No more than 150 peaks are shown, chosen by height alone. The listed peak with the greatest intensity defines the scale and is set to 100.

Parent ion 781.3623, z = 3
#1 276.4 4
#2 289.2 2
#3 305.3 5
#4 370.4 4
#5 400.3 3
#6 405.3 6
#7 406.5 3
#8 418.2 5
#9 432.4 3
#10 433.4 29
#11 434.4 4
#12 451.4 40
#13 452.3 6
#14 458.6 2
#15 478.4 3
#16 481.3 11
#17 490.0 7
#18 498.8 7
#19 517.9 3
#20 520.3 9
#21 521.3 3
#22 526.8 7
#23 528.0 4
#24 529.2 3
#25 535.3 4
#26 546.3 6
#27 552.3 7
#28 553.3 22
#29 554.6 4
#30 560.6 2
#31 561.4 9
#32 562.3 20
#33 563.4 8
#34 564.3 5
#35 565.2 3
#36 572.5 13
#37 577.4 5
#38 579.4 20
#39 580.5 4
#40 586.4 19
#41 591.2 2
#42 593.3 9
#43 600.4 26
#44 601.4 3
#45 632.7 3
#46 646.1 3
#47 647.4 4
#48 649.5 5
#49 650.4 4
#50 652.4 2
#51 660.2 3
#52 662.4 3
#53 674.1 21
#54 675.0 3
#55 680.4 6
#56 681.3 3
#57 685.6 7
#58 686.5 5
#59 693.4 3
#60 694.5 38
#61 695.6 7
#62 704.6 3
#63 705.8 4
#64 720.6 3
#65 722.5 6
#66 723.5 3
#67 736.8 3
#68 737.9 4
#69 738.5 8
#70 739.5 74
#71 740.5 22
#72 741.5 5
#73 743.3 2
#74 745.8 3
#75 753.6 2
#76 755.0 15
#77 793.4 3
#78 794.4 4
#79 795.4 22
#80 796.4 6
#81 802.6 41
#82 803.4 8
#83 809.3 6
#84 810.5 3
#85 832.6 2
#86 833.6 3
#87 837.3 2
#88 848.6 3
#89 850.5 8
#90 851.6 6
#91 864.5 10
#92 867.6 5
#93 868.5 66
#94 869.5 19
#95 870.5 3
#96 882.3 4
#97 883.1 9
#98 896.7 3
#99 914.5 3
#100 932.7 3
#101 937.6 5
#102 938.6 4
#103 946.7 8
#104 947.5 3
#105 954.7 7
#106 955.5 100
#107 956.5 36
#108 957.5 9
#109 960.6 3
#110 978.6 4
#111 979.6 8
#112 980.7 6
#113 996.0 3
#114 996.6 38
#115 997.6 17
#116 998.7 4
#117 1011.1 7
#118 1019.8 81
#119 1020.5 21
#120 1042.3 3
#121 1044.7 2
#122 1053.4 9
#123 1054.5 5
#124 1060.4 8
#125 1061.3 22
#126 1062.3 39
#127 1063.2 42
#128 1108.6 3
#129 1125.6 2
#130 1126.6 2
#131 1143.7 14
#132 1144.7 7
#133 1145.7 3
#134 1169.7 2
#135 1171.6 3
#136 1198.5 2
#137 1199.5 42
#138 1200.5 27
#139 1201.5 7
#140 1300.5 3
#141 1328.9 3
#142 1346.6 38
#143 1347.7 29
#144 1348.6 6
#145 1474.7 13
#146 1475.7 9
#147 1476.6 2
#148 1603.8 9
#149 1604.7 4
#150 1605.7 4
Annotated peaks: 451.4 y1+ | 579.4 y2+ | 739.5 y3+ | 868.5 y4+ | 996.6 y5+ | 1143.7 y6+ | 572.5 y6++ | 694.5 y8++ | 433.4 b1+ | 593.3 b2+ | 680.4 b3+ | 795.4 b4+ | 1199.5 b7+ | 600.4 b7++ | 1346.6 b8+ | 674.1 b8++ | 1474.7 b9+ | 1603.8 b10+ | 802.6 b10++ | 561.4 y2-H2O+ | 562.3 y2-NH3+ | 722.5 y3-NH3+ | 850.5 y4-H2O+ | 979.6 y5-NH3+ | 662.4 b3-H2O+ | 652.4 a3+ | 946.7 b12++ or y12-H2O++ | 955.5 b5+ or y12++ | 452.3 y1+ M+1 | 580.5 y2+ M+1 | 681.3 b3+ M+1 | 723.5 y3-NH3+ M+1 | 740.5 y3+ M+1 | 796.4 b4+ M+1 | 869.5 y4+ M+1 | 980.7 y5-NH3+ M+1 | 997.6 y5+ M+1 | 1144.7 y6+ M+1 | 1200.5 b7+ M+1 | 1347.7 b8+ M+1 | 1475.7 b9+ M+1 | 1604.7 b10+ M+1
First choice: [iTRAQ8plex]-QC[Carbamidomethyl]SDC[Carbamidomethyl]PFFQEC[Carbamidomethyl]QK[iTRAQ8plex] (99%)
PTMs: an iTRAQ 8-plex tag on the N-terminus, carbamidomethylation on C2, carbamidomethylation on C5, carbamidomethylation on C11 and an iTRAQ 8-plex tag on K13
Calculated mass: 2341.0751 Da
Precursor mass error: -4.3 ppm
Share of listed intensity explained: 55%
Cleavages seen: 11 of 12
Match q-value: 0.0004
Observed mass: 2341.065 Da
Order not fixed by the main ion series: P6-F7

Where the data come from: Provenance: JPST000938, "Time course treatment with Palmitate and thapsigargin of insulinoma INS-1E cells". Sample organism: Rattus rattus. Sample details: material: INS-1E insulinoma cells; strain: INS-1E. Protein digestion was performed with trypsin. Instrument: LTQ Orbitrap Velos, CID. Fragment m/z values are accurate only to about 0.5.